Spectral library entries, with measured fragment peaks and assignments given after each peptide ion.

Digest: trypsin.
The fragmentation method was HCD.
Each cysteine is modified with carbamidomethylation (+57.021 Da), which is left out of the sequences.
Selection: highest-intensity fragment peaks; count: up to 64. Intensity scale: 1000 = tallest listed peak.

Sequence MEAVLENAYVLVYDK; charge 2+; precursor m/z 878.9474
143.117 [66] "AV-CO internal"
147.112 [100] "y1"
171.113 [31] "AV internal"
185.165 [36] "VL-CO internal"
186.087 [27] "NA internal"
188.074 [63]
201.086 [71] "EA internal"
213.159 [64] "VL internal"
217.082 [29]
233.095 [236] "a2"
243.134 [56] "LE internal"
261.090 [696] "b2"
262.139 [102] "y2"
284.196 [30] "AVL internal"
300.155 [82] "EAV internal"
332.127 [1000] "b3"
334.127 [56]
349.150 [27] "NAY internal"
357.177 [58] "LEN internal"
403.200 [181] "a4"
408.210 [29]
413.240 [59] "EAVL internal"
425.203 [357] "y3"
431.196 [174] "b4"
435.270 [105]
445.202 [37]
446.150 [28]
448.221 [31] "NAYV internal"
460.187 [31]
478.195 [27] "ENAY internal"
524.272 [200] "y4"
544.284 [27] "b5"
558.283 [61]
560.242 [28]
561.302 [75]
637.354 [266] "y5"
662.336 [102]
672.332 [28]
673.326 [27] "b6"
690.341 [134]
706.371 [74]
736.422 [105] "y6"
755.358 [77]
764.429 [91]
772.390 [69]
789.421 [35]
791.371 [112]
803.425 [33]
819.456 [30]
842.388 [75]
858.405 [27] "b8"
862.440 [65]
876.477 [64]
899.484 [182] "y7"
970.524 [75] "y8"
1075.516 [117]
1084.569 [198] "y9"
1146.556 [84]
1196.590 [28] "y10-NH3"
1213.609 [230] "y10"
1293.642 [47]
1326.692 [346] "y11"
1425.766 [70] "y12"
1496.772 [35]
Match probability: 99%

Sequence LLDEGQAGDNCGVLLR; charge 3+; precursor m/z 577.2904
147.113 [96]
173.129 [56]
175.119 [566] "y1"
185.055 [51]
185.165 [415] "VL-CO internal"
186.087 [197] "GQ internal"
187.108 [47]
199.180 [552] "a2"
201.123 [160] "LD-CO internal"
202.082 [47] "DN-CO internal"
204.135 [58]
213.160 [281] "VL internal"
215.138 [93]
217.082 [140] "DE-CO internal"
227.175 [209] "b2"
229.117 [74] "LD internal"
230.077 [169] "DN internal"
233.165 [82]
240.100 [48]
243.133 [177]
245.077 [248] "DE internal"
271.176 [61] "y2-NH3"
287.099 [65] "GDN internal"
288.202 [278] "y2"
297.120 [165]
301.150 [61]
318.177 [75]
319.124 [79]
342.203 [253] "b3"
355.070 [161]
379.172 [51]
389.216 [79]
401.287 [910] "y3"
412.147 [48]
430.157 [67] "DEGQ internal"
478.242 [63]
500.351 [306] "y4"
515.791 [59]
536.285 [87]
543.243 [77]
545.294 [81]
551.312 [49]
557.376 [1000] "y5"
656.323 [83] "b6"
674.309 [53]
677.862 [260]
678.356 [300]
717.408 [726] "y6"
727.362 [48] "b7"
752.382 [60]
759.892 [177]
791.408 [53]
831.450 [230] "y7"
853.420 [216]
877.481 [94]
902.920 [58]
903.452 [77]
946.477 [149] "y8"
952.479 [60]
986.472 [67] "y9-NH3"
1003.500 [217] "y9"
1030.561 [80]
1074.543 [67] "y10"
1550.733 [59]
Match probability: 99%

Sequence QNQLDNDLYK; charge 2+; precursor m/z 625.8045
147.113 [328] "y1"
181.060 [119]
197.102 [29]
197.127 [31]
198.087 [118]
201.122 [26]
202.107 [162]
208.071 [41]
209.055 [130]
225.099 [161] "b2-H2O"
225.118 [26]
226.082 [472] "b2-NH3"
230.076 [87] "DN internal"
243.109 [260] "b2"
292.165 [38] "y2-H2O"
310.176 [471] "y2"
322.140 [34]
326.143 [28]
337.114 [217]
343.161 [55] "LDN internal"
345.103 [197] "DND internal"
351.131 [47]
353.156 [51] "b3-H2O"
354.139 [412] "b3-NH3"
371.167 [35] "b3"
405.175 [214]
422.203 [46]
423.258 [163] "y3"
425.772 [27]
458.187 [171] "LDND internal"
485.287 [31]
495.747 [54] "y8-H2O²⁺"
496.254 [80]
498.199 [1000]
526.322 [31]
530.715 [32]
538.286 [97] "y4"
568.257 [26]
569.216 [55]
581.268 [114] "b5-H2O"
585.763 [49]
594.765 [28]
608.287 [38]
608.786 [41]
616.796 [238] "precursor-H2O²⁺"
652.327 [216] "y5"
667.510 [33]
749.335 [40]
750.332 [91] "y6-NH3"
767.357 [558] "y6"
768.471 [33]
779.339 [51]
793.318 [113]
810.334 [281] "b7-H2O"
880.436 [271] "y7"
923.417 [94] "b8-H2O"
924.422 [118]
968.570 [84]
991.478 [172] "y8-NH3"
992.469 [113]
1008.487 [97] "y8"
1028.380 [30]
1117.469 [38]
1122.540 [36] "y9"
Match probability: 99%

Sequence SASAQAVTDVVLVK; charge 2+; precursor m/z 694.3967
147.113 [290] "y1"
159.077 [705] "b2"
169.097 [100]
185.164 [110] "VL-CO internal"
200.103 [276] "AQ internal"
201.124 [56] "VT internal"
213.160 [101] "VL internal"
216.098 [451]
219.134 [59]
228.098 [653] "b3-H2O"
233.165 [297]
244.165 [238]
246.108 [389] "b3"
246.181 [214] "y2"
254.114 [53]
261.159 [359]
269.124 [121] "SAQ-H2O internal"
271.139 [198] "AQA internal"
287.135 [277] "SAQ internal"
299.135 [486] "b4-H2O"
299.168 [64]
303.130 [172]
313.152 [57]
316.151 [114] "VTD internal"
317.144 [174] "b4"
323.136 [62]
329.183 [146]
334.173 [100]
340.161 [53]
347.199 [54]
358.173 [172] "ASAQ internal"
359.265 [350] "y3"
387.186 [55] "AVTD internal"
409.185 [52]
415.218 [220] "VTDV internal"
417.204 [126]
427.195 [119] "b5-H2O"
434.227 [58]
445.203 [94] "b5"
457.241 [52]
458.332 [245] "y4"
486.253 [219]
498.228 [167] "b6-H2O"
514.288 [134]
516.243 [114] "b6"
527.321 [134] "y10-H2O²⁺"
527.823 [145] "y10-H2O²⁺ iso1"
528.308 [219]
545.267 [56]
557.402 [228] "y5"
585.323 [215]
597.294 [122] "b7-H2O"
614.310 [109]
627.368 [214]
672.429 [208] "y6"
696.361 [61]
698.414 [187]
731.349 [120]
773.478 [694] "y7"
872.545 [775] "y8"
943.582 [1000] "y9"
1054.610 [219] "y10-NH3"
1071.644 [277] "y10"
1142.670 [130] "y11"
Match probability: 99%

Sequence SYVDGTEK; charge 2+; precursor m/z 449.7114
147.112 [46] "y1"
160.075 [34]
178.086 [86]
215.102 [18] "VD internal"
223.107 [1000] "a2"
235.108 [23]
235.144 [39]
240.133 [29]
244.165 [24]
251.102 [141] "b2"
256.092 [27] "DGT-H2O internal"
258.144 [66] "y2-H2O"
270.108 [19]
272.124 [13] "VDG internal"
274.102 [20] "DGT internal"
276.155 [55] "y2"
355.161 [27]
373.170 [11] "VDGT internal"
377.203 [23] "y3"
385.134 [34]
403.141 [20]
416.213 [57] "y4-H2O"
434.224 [187] "y4"
484.202 [24]
502.214 [16]
531.238 [34] "y5-H2O"
545.370 [11]
549.251 [245] "y5"
612.386 [13]
630.308 [49] "y6-H2O"
637.313 [11]
648.318 [452] "y6"
745.448 [18]
811.382 [28] "y7"
Match probability: 99%

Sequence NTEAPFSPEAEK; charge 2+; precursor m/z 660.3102
143.081 [79]
147.112 [96] "y1"
171.076 [118]
175.119 [27]
181.060 [66]
188.102 [251] "a2"
198.087 [168] "b2-H2O"
199.071 [94] "b2-NH3"
201.087 [27] "EA internal"
203.102 [27] "TE-CO internal"
213.086 [30] "TE-H2O internal"
216.097 [670] "b2"
217.134 [32] "PF-CO internal"
218.149 [28]
227.102 [36] "PE internal"
231.096 [31] "TE internal"
241.081 [32]
244.165 [30]
245.128 [25] "PF internal"
268.092 [35]
272.171 [73]
298.141 [73] "EAP internal"
299.134 [34]
301.187 [28]
302.133 [72] "TEA internal"
311.172 [26]
327.129 [197] "b3-H2O"
328.113 [34] "b3-NH3"
329.184 [29] "y3-H2O"
332.160 [85] "PFS internal"
345.139 [224] "b3"
347.192 [81] "y3"
398.165 [116] "b4-H2O"
399.150 [65] "b4-NH3"
416.177 [96] "b4"
427.182 [73] "PEAE internal"
448.253 [34]
452.727 [99] "y8²⁺"
495.243 [30]
514.215 [59]
573.286 [453] "y5"
577.253 [25]
586.345 [126]
587.219 [23]
602.272 [179]
611.275 [22]
629.289 [36] "PFSPEA internal"
642.301 [24] "y6-H2O"
650.855 [31]
651.270 [81]
651.364 [50]
651.765 [128]
733.231 [74]
758.340 [73]
790.397 [22]
807.380 [132] "y7"
886.428 [36] "y8-H2O"
891.437 [31]
904.439 [1000] "y8"
975.475 [303] "y9"
1047.434 [24]
1086.512 [28] "y10-H2O"
1088.524 [22]
1104.521 [121] "y10"
Match probability: 99%